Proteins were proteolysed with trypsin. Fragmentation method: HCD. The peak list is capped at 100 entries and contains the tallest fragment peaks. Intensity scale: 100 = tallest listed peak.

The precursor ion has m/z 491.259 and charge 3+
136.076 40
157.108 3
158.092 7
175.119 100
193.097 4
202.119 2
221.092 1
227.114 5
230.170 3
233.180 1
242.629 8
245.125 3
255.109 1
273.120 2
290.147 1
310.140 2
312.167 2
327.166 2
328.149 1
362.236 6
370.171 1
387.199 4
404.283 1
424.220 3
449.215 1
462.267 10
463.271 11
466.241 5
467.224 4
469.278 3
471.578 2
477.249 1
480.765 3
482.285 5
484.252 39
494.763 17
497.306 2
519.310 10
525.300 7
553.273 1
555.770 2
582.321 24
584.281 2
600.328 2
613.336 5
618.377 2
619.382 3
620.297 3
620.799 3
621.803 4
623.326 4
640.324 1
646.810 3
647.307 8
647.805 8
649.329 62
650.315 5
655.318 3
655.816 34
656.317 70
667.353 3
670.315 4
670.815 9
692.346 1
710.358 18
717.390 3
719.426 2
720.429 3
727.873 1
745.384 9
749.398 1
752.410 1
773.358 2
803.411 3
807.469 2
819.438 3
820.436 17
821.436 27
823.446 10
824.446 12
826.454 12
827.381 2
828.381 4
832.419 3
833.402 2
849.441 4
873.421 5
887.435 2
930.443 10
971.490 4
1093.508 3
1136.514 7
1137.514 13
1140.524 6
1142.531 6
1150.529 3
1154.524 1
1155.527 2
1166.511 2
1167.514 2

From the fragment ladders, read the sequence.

The 3+ precursor ion, m/z 491.259, has neutral mass 1470.755 Da.

y ladder as read from the C-terminus, with water plus a proton (19.018) as the base:
y1 175.119: +156.101 = R
y2 290.147: +115.028 = D
y3 387.199: +97.052 = P
y4 484.252: +97.053 = P
The gap from the last y ion to the whole peptide (MH+) is 987.51, which corresponds to a gap, not read here

Stepping through the b ions from the N-terminus, beginning from a proton (1.007):
b1 362.236: +361.229 = G with the terminal +304.21
b2 525.300: +163.064 = Y
b3 582.321: +57.021 = G
b4 745.384: +163.063 = Y
b5 832.419: +87.035 = S

Given the precursor mass, the b ion at 832.419 and the y ion at 484.252 break bonds that are 156.10 apart: R

The peptide that matches is [TMTpro]-GYGYSRPPDR, with a calculated mass of 1470.754 Da.

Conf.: 99%
Peak annotations: 175.119 [y1], 649.329 [b9++], 136.076 [Imm-Y], 484.252 [y4], 582.321 [b3], 710.358 [y6-NH3], 494.763 [b6++], 930.443 [y8-NH3], 745.384 [b4], 242.629 [y4++], 158.092 [y1-NH3], 525.300 [b2], 362.236 [b1], 466.241 [y4-H2O], 873.421 [y7-NH3], 623.326 [y5-NH3], 387.199 [y3], 467.224 [y4-NH3], 193.097 [int(YG-CO)], 971.490 [b6-NH3], 832.419 [b5], 1093.508 [y9-NH3], 157.108 [y1-H2O], 717.390 [a4], 310.140 [int(PPD)], 555.770 [y9++], 312.167 [y5-NH3++], 497.306 [a2], 273.120 [y2-NH3], 221.092 [int(YG)], 290.147 [y2], 640.324 [b9-H2O++], 370.171 [y3-NH3]